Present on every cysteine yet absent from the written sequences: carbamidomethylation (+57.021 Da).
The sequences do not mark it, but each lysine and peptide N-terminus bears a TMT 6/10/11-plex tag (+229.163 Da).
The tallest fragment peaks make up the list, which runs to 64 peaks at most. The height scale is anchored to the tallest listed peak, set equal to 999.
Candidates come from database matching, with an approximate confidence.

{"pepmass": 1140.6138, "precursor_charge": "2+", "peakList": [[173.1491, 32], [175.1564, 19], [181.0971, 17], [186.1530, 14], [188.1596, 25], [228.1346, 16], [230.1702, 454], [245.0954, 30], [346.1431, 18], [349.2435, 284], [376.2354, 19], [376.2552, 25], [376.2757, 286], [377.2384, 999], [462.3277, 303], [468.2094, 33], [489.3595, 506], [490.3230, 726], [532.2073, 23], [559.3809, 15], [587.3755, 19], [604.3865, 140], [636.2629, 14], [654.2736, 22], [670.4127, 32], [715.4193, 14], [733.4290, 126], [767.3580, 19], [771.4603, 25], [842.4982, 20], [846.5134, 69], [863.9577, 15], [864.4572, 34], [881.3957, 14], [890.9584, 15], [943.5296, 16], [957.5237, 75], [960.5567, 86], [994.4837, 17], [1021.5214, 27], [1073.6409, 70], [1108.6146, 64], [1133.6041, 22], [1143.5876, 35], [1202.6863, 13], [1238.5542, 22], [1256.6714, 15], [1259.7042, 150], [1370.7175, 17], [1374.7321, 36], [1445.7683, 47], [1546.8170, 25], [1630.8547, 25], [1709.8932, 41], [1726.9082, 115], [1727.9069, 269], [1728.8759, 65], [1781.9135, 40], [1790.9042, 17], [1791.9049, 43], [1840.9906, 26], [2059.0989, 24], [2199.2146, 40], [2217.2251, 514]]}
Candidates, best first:
* FIPM[Oxidation]TADGELNIEDIK (99%)
Theoretical neutral mass: 2279.2125 Da
Explained intensity: 77%
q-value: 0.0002
Interpreted peaks:
| m/z | ion |
|---|---|
| 377.2384 | b(1) |
| 490.3230 | b(2) |
| 489.3595 | y(2) |
| 230.1702 | cleaved tag |
| 462.3277 | a(2) |
| 376.2757 | y(1) |
| 349.2435 | a(1) |
| 1259.7042 | y(9) |
| 604.3865 | y(3) |
| 733.4290 | y(4) |
| 1726.9082 | y(14)-CH4SO |
| 960.5567 | y(6) |
| 957.5237 | b(7)-CH4SO |
| 1073.6409 | y(7) |
| 846.5134 | y(5) |
| 1108.6146 | precursor-CH4SO^2 |
| 1445.7683 | y(11) |
| 1374.7321 | y(10) |
| 1143.5876 | b(9)-CH4SO |
| 670.4127 | b(4)-CH4SO |
| 245.0954 | int(PM[Oxidation]) |
| 1021.5214 | b(7) |
| 1546.8170 | y(12) |
| 771.4603 | b(5)-CH4SO |
| 532.2073 | int(PM[Oxidation]TAD) |
| 842.4982 | b(6)-CH4SO |
| 587.3755 | b(3) |
| 346.1431 | int(PM[Oxidation]T) |
| 1370.7175 | b(11)-CH4SO |
| 1790.9042 | y(14) |
| 943.5296 | y(6)-NH3 |
| 228.1346 | int(LN) |
| 559.3809 | a(3) |
| 1256.6714 | b(10)-CH4SO |
| 715.4193 | y(4)-H2O |
| 1202.6863 | y(8) |

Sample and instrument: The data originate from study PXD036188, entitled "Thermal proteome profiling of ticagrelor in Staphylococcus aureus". Sample organism: Staphylococcus aureus. Two-dimensional thermal proteome profiling (temperature and ticagrelor concentration) was used to find proteins whose stability or abundance changes when Staphylococcus aureus lysate or live cells are exposed to the antiplatelet drug ticagrelor. This was part of a study of drug combinations in Gram-positive bacteria, where ticagrelor synergised with cationic antibiotics. Sample conditions: tmt mix: ticagrelor doses and temperatures (2D thermal proteome profiling). The digest was prepared with trypsin. The peptides were measured on Q Exactive.